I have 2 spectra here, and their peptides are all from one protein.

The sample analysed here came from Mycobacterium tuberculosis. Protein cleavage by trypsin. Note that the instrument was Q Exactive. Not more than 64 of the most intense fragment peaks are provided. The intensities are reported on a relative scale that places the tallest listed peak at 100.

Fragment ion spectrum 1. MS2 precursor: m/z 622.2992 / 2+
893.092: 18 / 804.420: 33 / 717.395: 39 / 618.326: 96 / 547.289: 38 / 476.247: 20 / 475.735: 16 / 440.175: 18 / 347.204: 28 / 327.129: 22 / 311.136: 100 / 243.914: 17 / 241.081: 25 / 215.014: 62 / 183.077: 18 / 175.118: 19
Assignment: [Gln->pyro-Glu]-QAQESVAAEATR [0.99]
Ion assignments: 175.12 is y(1) | 347.20 is y(3) | 476.25 is y(4) | 547.29 is y(5) | 618.33 is y(6) | 717.40 is y(7) | 804.42 is y(8) | 183.08 is b(2) | 311.14 is b(3) | 440.18 is b(4)

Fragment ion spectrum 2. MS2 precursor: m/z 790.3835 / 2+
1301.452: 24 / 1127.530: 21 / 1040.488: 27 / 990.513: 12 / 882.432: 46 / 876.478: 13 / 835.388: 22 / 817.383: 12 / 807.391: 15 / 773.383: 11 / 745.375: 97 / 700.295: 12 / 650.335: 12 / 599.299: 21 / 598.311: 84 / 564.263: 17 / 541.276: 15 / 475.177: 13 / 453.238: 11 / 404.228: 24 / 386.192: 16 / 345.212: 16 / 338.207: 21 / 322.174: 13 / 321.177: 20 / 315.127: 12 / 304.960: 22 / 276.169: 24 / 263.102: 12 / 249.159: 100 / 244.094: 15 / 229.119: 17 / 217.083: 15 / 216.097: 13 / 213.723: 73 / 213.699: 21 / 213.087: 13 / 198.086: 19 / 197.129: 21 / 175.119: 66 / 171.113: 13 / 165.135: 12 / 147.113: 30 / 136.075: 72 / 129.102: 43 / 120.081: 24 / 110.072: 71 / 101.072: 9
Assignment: [Gln->pyro-Glu]-QLLDSGTHFGHQTR [0.99]
Ion assignments: 175.12 is y(1) | 276.17 is y(2) | 404.23 is y(3) | 541.28 is y(4) | 598.31 is y(5) | 745.38 is y(6) | 882.43 is y(7) | 1040.49 is y(9) | 1127.53 is y(10) | 564.26 is y(10)(2+) | 338.21 is b(3) | 453.24 is b(4) | 835.39 is b(8) | 321.18 is b(3)-NH3 | 817.38 is b(8)-H2O | 197.13 is a(2) | 229.12 is LD internal | 101.07 is immonium Q | 110.07 is immonium H | 120.08 is immonium F

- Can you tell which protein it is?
  Small ribosomal subunit protein uS2 (rpsB, P9WH39).

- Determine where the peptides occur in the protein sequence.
  QLLDSGTHFGHQTR (8-21), QAQESVAAEATR (75-86).

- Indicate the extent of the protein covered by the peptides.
  26 of the 287 residues, or 9%.